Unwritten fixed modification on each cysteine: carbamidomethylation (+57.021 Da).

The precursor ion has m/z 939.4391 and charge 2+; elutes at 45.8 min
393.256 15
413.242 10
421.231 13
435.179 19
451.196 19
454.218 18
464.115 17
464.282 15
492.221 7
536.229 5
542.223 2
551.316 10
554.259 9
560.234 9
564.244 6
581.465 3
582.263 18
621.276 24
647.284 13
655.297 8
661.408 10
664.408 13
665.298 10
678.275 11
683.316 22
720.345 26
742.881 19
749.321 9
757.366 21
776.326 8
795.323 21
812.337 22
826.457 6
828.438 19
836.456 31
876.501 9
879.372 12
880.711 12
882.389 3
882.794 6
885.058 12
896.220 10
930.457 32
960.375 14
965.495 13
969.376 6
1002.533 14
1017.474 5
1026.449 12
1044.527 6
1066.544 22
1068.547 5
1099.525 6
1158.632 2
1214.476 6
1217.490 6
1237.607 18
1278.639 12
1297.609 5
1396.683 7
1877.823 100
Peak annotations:
m/z 393.26: y3
m/z 464.28: y4
m/z 551.32: y5
m/z 664.41: y6
m/z 836.46: y8
m/z 965.50: y9
m/z 1066.54: y10
m/z 435.18: b4
m/z 582.26: b5
m/z 683.32: b6
m/z 812.34: b7
m/z 1214.48: b11
m/z 1278.64: y12-H2O
m/z 757.37: y14-NH3++
m/z 564.24: b5-H2O
m/z 665.30: b6-H2O
m/z 554.26: a5
m/z 930.46: prec-H2O++
Top candidate: AFESFTETEN(deam)GISAFVK
Match confidence: high
Other candidates: -
Modifications: deamidation on N10; Precursor mass error: -5.0 ppm; Explained intensity: 35%; Backbone bonds with an ion: 10 of 16; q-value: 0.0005; From protein: Ribosomal protein L11 methyltransferase (prmA, A5FE47); Observed mass: 1876.864 Da

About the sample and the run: The specimen is from Flavobacterium johnsoniae. Protease for the digest: trypsin. Measurements were performed with timsTOF Pro as the instrument.